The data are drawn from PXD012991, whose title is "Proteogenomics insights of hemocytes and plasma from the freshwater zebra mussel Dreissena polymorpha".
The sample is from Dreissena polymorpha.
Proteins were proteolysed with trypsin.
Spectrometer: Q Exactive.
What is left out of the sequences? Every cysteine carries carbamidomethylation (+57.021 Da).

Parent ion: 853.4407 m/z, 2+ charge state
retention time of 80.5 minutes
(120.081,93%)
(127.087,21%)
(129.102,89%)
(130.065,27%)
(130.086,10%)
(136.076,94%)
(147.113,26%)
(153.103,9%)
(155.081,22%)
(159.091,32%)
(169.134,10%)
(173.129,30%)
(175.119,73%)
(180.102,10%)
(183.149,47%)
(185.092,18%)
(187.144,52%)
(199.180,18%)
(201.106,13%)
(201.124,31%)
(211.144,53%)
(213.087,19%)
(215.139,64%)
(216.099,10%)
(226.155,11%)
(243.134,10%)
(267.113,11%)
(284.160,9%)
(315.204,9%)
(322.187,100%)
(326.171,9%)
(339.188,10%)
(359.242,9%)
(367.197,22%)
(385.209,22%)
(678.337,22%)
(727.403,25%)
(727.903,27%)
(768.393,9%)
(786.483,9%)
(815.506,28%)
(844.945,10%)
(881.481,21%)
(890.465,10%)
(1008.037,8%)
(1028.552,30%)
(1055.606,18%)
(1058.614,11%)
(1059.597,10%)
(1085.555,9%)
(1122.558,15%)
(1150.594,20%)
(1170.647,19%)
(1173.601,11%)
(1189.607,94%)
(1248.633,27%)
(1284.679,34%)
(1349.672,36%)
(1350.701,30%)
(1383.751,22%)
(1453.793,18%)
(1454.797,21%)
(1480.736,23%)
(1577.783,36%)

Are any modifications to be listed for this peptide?
Modifications to report: none.

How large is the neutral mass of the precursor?
1704.867 Da, calculated as (m/z − 1.00728) × 2.

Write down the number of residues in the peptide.
It has 14 residues.

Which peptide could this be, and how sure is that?
1. KPMTGYFLFLADFR (99%)

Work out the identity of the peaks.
{"F immonium": 120.081, "Y immonium": 136.076, "y1": 175.119, "b2": 226.155, "y2": 322.187, "b3-H2O": 339.188, "b6": 678.337, "y6": 768.393, "precursor-NH3++": 844.945, "y7": 881.481, "y8": 1028.552, "b9": 1085.555, "y9-H2O": 1173.601, "y10": 1248.633, "y11": 1349.672, "y12": 1480.736, "y13": 1577.783}

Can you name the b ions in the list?
b2, b6 and b9.